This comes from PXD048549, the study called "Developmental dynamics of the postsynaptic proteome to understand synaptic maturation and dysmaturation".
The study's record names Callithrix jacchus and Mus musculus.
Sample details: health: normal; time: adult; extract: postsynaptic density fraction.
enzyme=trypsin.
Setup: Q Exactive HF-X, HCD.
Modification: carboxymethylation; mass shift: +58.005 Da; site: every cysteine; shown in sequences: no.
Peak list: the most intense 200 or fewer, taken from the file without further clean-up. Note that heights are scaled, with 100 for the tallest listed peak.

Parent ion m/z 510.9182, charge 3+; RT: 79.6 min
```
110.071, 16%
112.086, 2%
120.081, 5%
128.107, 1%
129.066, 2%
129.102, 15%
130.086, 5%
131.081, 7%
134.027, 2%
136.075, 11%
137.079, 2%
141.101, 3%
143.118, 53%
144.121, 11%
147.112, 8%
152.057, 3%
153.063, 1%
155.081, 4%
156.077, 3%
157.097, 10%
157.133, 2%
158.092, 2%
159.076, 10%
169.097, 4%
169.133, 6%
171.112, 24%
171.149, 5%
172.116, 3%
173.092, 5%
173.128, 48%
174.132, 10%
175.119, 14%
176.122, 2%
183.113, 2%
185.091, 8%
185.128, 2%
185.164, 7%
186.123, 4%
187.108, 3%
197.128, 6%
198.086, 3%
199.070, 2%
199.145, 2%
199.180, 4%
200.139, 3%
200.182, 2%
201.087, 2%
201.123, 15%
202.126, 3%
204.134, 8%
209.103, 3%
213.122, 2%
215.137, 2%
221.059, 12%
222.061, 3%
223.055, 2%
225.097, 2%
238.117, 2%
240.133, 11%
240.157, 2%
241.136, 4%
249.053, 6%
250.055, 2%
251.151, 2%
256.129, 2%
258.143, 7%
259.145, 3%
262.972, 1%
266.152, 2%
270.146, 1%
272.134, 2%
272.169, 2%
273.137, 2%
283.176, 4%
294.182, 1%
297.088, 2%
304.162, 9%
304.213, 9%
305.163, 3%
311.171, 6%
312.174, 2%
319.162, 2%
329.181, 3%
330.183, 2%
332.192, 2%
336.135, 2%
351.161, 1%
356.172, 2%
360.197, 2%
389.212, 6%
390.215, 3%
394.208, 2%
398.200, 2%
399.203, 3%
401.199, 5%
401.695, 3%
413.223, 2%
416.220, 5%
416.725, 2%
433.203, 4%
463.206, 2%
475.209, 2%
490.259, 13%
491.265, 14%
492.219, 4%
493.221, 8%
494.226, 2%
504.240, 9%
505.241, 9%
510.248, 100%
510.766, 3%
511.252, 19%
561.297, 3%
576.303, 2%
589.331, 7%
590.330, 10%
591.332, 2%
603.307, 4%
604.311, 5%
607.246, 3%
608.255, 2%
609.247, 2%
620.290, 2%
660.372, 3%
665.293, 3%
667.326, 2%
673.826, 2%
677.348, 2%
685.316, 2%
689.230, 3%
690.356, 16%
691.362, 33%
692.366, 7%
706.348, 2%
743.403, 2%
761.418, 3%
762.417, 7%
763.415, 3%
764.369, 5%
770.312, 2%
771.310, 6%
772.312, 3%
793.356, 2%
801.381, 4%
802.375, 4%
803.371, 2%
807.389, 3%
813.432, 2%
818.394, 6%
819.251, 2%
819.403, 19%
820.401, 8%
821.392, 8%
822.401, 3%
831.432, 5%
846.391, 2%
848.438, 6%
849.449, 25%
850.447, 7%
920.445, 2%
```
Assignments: 147.112 [y1 +K], 204.134 [y2 +G], 319.162 [y3 +D], 463.206 [y5 +SG], 576.303 [y6 +L], 677.348 [y7 +T], 764.369 [y8 +S], 673.826 [y14^2], 185.091 [b2 +SP], 256.129 [b3 +A], 129.102 [y1-H2O], 130.086 [y1-NH3], 186.123 [y2-H2O], 187.108 [y2-NH3], 238.117 [b3-H2O], 157.097 [a2], 110.071 [imm H]
Interpretation: SPASSLSHSTLSGDGK (prob. 90%)
Molecular formula: C62H103N19O26
Error: +0.4 ppm
Intensity explained: 10%
Backbone bonds with an ion: 9 of 15
Taxon: Callithrix jacchus
Neutral mass: 1529.733 Da
Order not shown by the fragments: S1-P2, S4-H8, S12-G13
Probable co-eluting peptide: SLQSVAEER, 2+, precursor 509.76. Ions: 175.119 [y1], 201.123 [b2], 304.162 [y2], 329.181 [b3], 433.203 [y3], 504.240 [y4], 603.307 [y5], 818.394 [y7]